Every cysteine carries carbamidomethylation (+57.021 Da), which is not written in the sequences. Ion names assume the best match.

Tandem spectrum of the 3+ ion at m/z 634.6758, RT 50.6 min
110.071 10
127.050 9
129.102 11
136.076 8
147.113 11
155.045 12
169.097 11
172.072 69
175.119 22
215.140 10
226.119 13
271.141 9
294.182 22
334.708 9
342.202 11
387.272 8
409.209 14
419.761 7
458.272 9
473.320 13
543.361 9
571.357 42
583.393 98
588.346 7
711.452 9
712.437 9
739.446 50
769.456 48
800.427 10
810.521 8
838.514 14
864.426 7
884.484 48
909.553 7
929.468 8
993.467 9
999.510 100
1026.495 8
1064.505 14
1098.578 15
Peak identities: 147.113 = y1 +K, 473.320 = y4 +GLR, 588.346 = y5 +D, 864.426 = y7 +EM[Oxidation], 993.467 = y8 +E, 1064.505 = y9 +A, 458.272 = b4, 571.357 = b5 +I, 334.708 = b6++ +P, 739.446 = b7 +A, 838.514 = b8 +V, 419.761 = b8++, 909.553 = b9 +A, 129.102 = y1-H2O, 800.427 = y7-CH4SO, 929.468 = y8-CH4SO, 543.361 = a5, 711.452 = a7, 810.521 = a8
Call: RLSTIPAVAEEM[Oxidation]DGLRK, very strong, 99%
Elemental formula: C80H140N24O27S
Precursor mass error: +0.8 ppm
Cleavages seen: 10 of 16
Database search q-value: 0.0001
Protein: Stage 0 sporulation protein A homolog (GQ588_07915, A0A857DGW4)
Residues: 156-172
Protein's organism: Dehalobacter restrictus
Observed mass: 1901.006 Da
Stretches of unproven order: R1-T4, E11-M12, G14-R16

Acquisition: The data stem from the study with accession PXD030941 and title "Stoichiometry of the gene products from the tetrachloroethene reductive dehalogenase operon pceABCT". Sampled organism(s): Dehalobacter restrictus. Cell-free extracts and soluble and membrane fractions from cultures grown on H2 with tetrachloroethene were analysed by discovery shotgun proteomics. These runs guided peptide selection for a targeted, heavy-peptide quantification. The digesting enzyme was trypsin. Instrument: Orbitrap Exploris 480; fragmentation: HCD.